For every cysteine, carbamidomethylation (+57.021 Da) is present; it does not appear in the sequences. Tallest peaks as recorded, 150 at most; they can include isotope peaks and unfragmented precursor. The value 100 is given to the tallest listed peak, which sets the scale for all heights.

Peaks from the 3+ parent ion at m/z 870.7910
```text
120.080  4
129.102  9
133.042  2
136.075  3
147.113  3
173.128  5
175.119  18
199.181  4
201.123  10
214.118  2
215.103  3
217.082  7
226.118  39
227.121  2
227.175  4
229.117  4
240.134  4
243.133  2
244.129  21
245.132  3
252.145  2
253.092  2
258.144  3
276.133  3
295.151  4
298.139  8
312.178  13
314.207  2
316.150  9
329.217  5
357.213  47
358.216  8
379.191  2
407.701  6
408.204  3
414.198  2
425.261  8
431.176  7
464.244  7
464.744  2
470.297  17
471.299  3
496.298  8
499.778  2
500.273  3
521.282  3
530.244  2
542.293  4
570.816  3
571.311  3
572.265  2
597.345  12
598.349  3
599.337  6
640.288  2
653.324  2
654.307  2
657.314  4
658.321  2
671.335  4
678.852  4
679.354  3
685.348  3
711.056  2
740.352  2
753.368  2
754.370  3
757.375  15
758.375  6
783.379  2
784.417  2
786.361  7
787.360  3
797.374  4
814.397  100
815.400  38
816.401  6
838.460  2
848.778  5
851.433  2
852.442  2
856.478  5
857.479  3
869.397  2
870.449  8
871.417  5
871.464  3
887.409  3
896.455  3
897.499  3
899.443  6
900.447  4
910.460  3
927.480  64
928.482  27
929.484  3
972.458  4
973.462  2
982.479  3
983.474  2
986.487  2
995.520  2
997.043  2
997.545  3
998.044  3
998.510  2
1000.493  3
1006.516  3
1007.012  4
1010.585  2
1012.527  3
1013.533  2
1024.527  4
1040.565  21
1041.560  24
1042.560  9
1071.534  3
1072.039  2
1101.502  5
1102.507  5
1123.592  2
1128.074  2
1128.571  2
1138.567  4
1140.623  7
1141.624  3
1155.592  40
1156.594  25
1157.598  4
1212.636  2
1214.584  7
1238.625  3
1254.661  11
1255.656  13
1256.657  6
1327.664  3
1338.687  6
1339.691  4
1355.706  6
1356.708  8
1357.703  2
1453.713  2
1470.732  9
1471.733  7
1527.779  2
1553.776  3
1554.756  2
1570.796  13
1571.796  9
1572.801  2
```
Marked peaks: 175.119 = y(1) +R, 312.178 = y(2) +H, 425.261 = y(3) +L, 496.298 = y(4) +A, 597.345 = y(5) +T, 757.375 = y(6) +C, 379.191 = y(6)++, 814.397 = y(7) +G, 407.701 = y(7)++, 927.480 = y(8) +L, 464.244 = y(8)++, 1040.565 = y(9) +I, 1155.592 = y(10) +D, 1254.661 = y(11) +V, 1355.706 = y(12) +T, 1470.732 = y(13) +D, 1006.516 = y(18)++, 244.129 = b(2) +[+43.0058]-SL, 357.213 = b(3) +L, 470.297 = b(4) +L, 599.337 = b(5) +E, 856.478 = b(7) +KE, 1041.560 = b(9) +AN, 521.282 = b(9)++, 1140.623 = b(10) +V, 570.816 = b(10)++, 1255.656 = b(11) +D, 1356.708 = b(12) +T, 678.852 = b(12)++, 1570.796 = b(14) +VD, 295.151 = y(2)-NH3, 740.352 = y(6)-NH3, 797.374 = y(7)-NH3, 910.460 = y(8)-NH3, 1138.567 = y(10)-NH3, 1453.713 = y(13)-NH3, 226.118 = b(2)-H2O, 838.460 = b(7)-H2O, 1024.527 = b(9)-NH3, 1123.592 = b(10)-NH3, 1238.625 = b(11)-NH3, 1338.687 = b(12)-H2O, 1553.776 = b(14)-NH3, 998.510 = b(18)-H2O++, 329.217 = a(3), 173.128 = TV-CO internal, 199.181 = LL-CO internal, 201.123 = TV internal, 214.118 = NV internal, 215.103 = VD internal, 217.082 = DT internal, 227.175 = LL internal, 229.117 = DI internal, 240.134 = EK-H2O internal, 243.133 = LE internal, 258.144 = EK internal, 298.139 = VDT-H2O internal, 316.150 = VDT internal, 414.198 = EANV internal, 431.176 = DTVD internal, 500.273 = LEKE internal, 133.042 = immonium C(cam), 227.121 = b(2)-H2O M+1, 245.132 = b(2) M+1, 358.216 = b(3) M+1, 408.204 = y(7)++ M+1, 464.744 = y(8)++ M+1, 471.299 = b(4) M+1, 598.349 = y(5) M+1, 679.354 = b(12)++ M+1, 758.375 = y(6) M+1, 815.400 = y(7) M+1, 816.401 = y(7) M+2, 857.479 = b(7) M+1, 928.482 = y(8) M+1, 929.484 = y(8) M+2, 1007.012 = y(18)++ M+1, 1042.560 = b(9) M+1, 1141.624 = b(10) M+1, 1156.594 = y(10) M+1, 1157.598 = y(10) M+2, 1256.657 = b(11) M+1, 1339.691 = b(12)-H2O M+1, 1357.703 = b(12) M+1, 1471.733 = y(13) M+1, 1571.796 = b(14) M+1, 1572.801 = b(14) M+2
Candidate: [+43.0058]-SLLLEKEANVDTVDILGCTALHR
Match probability: 0.99
Other possibilities: none close
Modifications: carbamylation on the N-terminus; Chemical formula: C111H188N32O38S; Calculated mass: 2609.3483 Da; Precursor mass error: +1.1 ppm; Bond coverage: 19 of 22; Residues whose order the peaks leave open: S1-L2, K6-E7, A8-N9

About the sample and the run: Taxon: Homo sapiens. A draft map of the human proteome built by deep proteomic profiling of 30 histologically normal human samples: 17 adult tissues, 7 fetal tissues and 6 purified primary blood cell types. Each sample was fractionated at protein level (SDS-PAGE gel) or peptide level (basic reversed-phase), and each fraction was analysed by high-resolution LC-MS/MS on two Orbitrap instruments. The sample: clinical group: histologically normal; time: adult; material: natural killer cells; extract: basic reversed-phase peptide fractionation; method: basic reversed-phase fractionation, LTQ Orbitrap Elite; fraction: 15. Precursor fragmentation: HCD.